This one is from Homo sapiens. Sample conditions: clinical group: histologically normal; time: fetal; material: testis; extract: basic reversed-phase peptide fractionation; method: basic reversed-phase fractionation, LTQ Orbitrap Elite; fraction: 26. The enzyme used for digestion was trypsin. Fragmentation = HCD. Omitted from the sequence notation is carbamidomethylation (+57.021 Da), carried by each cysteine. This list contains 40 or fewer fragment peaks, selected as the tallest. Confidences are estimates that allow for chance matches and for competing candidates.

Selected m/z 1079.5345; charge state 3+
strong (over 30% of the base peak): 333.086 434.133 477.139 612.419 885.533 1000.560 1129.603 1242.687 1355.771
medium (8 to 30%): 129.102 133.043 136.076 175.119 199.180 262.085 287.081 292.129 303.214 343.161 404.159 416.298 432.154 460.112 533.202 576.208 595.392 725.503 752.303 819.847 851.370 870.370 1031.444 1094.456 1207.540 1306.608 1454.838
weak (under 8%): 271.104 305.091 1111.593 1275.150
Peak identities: 175.119 (y1), 303.214 (y2), 416.298 (y3), 612.419 (y5), 725.503 (y6), 885.533 (y7), 1000.560 (y8), 1129.603 (y9), 1242.687 (y10), 1355.771 (y11), 1454.838 (y12), 305.091 (b2), 477.139 (b4), 576.208 (b5), 1031.444 (b9), 595.392 (y5-NH3), 1111.593 (y9-H2O), 287.081 (b2-H2O), 292.129 (internal YQ), 333.086 (internal CGD), 343.161 (internal LDN), 432.154 (internal CGDV), 133.043 (imm. C(cam)), 136.076 (imm. Y)
Rank 1: [Carbamyl]-TCGDVLDNLKGDCYQVLIEDCIPVLKR
Estimated confidence: 0.99
Formula: C137H226N38O46S3
Theoretical neutral mass: 3235.5676 Da
Precursor mass error: +4.4 ppm
Share of listed intensity explained: 79%
Backbone bonds with an ion: 15 of 26
Protein match: Spermine synthase (SMS, P52788)
Protein's organism: Homo sapiens
Neutral mass: 3235.582 Da